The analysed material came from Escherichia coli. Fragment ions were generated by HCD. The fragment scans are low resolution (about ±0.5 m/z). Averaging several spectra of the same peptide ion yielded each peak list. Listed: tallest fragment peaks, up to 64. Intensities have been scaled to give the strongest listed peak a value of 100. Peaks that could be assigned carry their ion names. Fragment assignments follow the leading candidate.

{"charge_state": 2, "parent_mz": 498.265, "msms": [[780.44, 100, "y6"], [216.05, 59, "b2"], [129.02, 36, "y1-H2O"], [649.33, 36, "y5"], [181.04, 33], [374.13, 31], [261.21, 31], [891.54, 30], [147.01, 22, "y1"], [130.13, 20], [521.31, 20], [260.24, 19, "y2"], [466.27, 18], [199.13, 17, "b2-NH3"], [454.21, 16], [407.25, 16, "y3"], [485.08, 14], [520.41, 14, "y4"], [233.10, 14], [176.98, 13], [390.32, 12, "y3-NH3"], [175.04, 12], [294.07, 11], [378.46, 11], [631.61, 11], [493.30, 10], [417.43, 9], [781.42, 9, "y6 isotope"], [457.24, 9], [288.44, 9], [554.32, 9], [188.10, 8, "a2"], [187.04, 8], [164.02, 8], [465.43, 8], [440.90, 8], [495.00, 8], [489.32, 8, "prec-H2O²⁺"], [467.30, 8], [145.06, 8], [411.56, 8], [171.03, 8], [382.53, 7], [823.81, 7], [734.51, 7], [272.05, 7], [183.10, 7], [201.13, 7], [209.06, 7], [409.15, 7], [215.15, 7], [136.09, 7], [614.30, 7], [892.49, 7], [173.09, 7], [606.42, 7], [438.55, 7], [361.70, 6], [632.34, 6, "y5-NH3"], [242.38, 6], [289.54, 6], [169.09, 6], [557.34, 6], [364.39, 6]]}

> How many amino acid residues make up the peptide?
Length: 8 residues.

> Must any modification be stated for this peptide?
No, there is none to report.

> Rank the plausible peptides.
SQMEIFIK
Estimated confidence: 99%